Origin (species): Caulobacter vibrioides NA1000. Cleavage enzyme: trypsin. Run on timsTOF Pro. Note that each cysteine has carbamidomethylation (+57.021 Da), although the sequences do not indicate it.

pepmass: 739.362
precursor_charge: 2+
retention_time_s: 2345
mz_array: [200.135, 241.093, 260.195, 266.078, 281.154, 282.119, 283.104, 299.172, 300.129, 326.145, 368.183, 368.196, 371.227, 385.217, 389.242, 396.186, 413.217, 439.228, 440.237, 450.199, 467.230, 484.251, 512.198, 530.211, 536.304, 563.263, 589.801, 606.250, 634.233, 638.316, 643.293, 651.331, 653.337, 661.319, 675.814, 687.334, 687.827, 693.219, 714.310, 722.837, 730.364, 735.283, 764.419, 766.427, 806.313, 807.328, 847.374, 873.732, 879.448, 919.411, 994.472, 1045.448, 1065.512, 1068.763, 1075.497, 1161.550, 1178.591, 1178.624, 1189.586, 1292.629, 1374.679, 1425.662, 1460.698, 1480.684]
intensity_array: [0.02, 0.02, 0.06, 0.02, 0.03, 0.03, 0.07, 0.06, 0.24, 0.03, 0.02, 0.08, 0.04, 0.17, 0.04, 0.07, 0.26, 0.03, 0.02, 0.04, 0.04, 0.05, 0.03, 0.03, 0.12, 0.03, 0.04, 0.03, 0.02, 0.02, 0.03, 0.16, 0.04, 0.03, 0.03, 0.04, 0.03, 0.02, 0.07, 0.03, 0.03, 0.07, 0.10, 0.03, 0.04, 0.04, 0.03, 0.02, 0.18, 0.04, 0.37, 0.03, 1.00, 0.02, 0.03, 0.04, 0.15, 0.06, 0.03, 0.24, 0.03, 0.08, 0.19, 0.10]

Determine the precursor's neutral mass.
Subtract 1.00728 from the m/z and multiply the result by 2: 1476.709 Da.

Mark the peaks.
- y2, 260.20
- b3-H2O, 282.12
- b3-NH3, 283.10
- ANI internal, 299.17
- b3, 300.13
- y3-H2O, 371.23
- a4, 385.22
- y3, 389.24
- b4-NH3, 396.19
- b4, 413.22
- b5-NH3, 467.23
- b5, 484.25
- y4, 536.30
- y10(2+), 589.80
- y11-NH3(2+), 638.32
- y5, 651.33
- b7, 714.31
- parent-H2O(2+), 730.36
- y6, 764.42
- y7, 879.45
- y8, 994.47
- y9, 1065.51
- y10-NH3, 1161.55
- y10, 1178.59
- y11, 1292.63

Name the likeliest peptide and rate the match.
NANIADDIDFEIK (99%)